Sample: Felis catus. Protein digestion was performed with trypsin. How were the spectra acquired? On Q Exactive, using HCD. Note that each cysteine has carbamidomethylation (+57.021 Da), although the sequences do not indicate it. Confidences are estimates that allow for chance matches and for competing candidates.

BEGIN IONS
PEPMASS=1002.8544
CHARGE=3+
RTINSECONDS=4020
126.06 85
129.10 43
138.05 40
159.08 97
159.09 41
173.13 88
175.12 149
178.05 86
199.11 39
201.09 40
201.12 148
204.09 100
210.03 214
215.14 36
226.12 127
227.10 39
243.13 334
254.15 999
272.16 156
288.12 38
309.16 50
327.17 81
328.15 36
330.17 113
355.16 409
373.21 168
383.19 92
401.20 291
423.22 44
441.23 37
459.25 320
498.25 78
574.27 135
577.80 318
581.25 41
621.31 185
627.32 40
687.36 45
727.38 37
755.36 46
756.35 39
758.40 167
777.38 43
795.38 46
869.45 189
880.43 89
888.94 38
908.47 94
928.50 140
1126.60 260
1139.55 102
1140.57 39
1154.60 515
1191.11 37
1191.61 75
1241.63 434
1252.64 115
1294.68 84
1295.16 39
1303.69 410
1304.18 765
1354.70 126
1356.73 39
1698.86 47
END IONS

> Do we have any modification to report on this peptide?
Modifications to report: none.

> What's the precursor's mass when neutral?
From (m/z − 1.00728) × 3 we get 3005.541 Da.

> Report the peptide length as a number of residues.
The peptide has 29 residues.

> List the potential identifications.
ASLEPGAEPETIISSGLISPEGLAIDHFR
Conf.: 99%

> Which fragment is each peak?
159.08 -> b2; 173.13 -> int(SL-CO); 175.12 -> y1; 199.11 -> int(EP-CO); 201.09 -> int(AE); 201.12 -> int(SL); 215.14 -> int(TI); 226.12 -> int(PGA); 227.10 -> int(EP); 243.13 -> int(LE); 254.15 -> b3-H2O; 272.16 -> b3; 328.15 -> int(PET); 330.17 -> int(SLE); 355.16 -> int(EPGA); 373.21 -> a4; 383.19 -> b4-H2O; 401.20 -> b4; 441.23 -> y3-H2O; 459.25 -> y3; 498.25 -> b5; 574.27 -> y4; 577.80 -> y10^2; 581.25 -> int(PGAEPE); 621.31 -> y11^2; 687.36 -> y5; 755.36 -> b8; 758.40 -> y6; 928.50 -> y8; 1126.60 -> y21^2; 1154.60 -> y10; 1191.11 -> y22^2; 1191.61 -> y22^2+i; 1241.63 -> y11; 1294.68 -> y25-H2O^2; 1295.16 -> y25-NH3^2; 1303.69 -> y25^2; 1304.18 -> y25^2+i; 1354.70 -> y12; 1698.86 -> y16

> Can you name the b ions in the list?
b2, b3, b4, b5 and b8.

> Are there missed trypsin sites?
None were missed.

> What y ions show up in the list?
y1, y3, y4, y5, y6, y8, y10, y11, y12, y16, y21, y22 and y25.

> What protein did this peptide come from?
Nidogen 2 (NID2, A0ABI7WFQ2), residues 1266 to 1294.